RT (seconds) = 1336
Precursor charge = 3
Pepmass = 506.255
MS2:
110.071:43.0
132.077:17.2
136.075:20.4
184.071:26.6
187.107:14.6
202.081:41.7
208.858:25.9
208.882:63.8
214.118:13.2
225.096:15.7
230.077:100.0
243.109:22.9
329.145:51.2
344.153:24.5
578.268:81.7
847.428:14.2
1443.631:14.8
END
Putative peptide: NDVVNQGLVPHSHT (confidence 0.90)
Molecular formula: C64H101N21O22; Explained intensity: 69%; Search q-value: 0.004; Protein: Venom protein (A0A646QDA2); Location: 36-49; Observed mass: 1515.743 Da; Specificity: one end was not made by the enzyme
Ions assigned: 344.153 is y3+ | 578.268 is y5+ | 847.428 is y8+ | 230.077 is b2+ | 329.145 is b3+ | 202.081 is a2+ | 214.118 is internal VN | 225.096 is internal HS | 243.109 is internal NQ | 110.071 is immonium H

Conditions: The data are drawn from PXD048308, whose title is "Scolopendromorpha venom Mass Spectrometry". Recorded for this sample: organism: Hemiscolopendra marginata; material: whole venom; extract: tryptic digest with spiked E. coli protein standards. The digest was prepared with trypsin. Instrument of acquisition: Q Exactive HF.